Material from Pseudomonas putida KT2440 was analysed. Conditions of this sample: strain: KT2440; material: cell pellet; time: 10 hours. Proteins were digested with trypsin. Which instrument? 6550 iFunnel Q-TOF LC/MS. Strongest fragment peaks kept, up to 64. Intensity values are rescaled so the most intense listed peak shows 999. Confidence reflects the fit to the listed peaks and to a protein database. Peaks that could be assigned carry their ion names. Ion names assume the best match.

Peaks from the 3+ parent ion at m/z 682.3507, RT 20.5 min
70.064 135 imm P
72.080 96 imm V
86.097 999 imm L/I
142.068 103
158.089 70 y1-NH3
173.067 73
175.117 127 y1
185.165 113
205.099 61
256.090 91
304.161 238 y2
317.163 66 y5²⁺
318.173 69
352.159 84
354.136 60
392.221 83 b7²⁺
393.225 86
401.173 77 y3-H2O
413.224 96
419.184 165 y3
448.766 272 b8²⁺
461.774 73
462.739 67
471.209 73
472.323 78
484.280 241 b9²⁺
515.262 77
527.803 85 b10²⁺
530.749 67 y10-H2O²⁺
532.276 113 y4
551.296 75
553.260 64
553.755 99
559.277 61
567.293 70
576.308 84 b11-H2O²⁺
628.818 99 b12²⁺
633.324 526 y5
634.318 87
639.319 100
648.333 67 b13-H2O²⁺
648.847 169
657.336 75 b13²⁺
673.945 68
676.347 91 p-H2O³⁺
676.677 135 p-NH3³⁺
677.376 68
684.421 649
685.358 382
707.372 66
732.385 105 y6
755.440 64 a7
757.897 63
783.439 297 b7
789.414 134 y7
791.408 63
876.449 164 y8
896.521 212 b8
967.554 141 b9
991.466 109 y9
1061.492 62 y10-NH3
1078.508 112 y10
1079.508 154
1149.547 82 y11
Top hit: RPVTTDLLASDSGVTIDER - very strong
Chemical formula: C85H145N25O33
Calculated monoisotopic mass: 2044.0437 Da
Mass error: -6.5 ppm
Explained intensity: 61%
Backbone bonds with an ion: 12 of 18
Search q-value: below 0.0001
From protein: Dihydrolipoyl dehydrogenase (lpdG, Q88FB1)
Location: 280-298
Protein's organism: Pseudomonas putida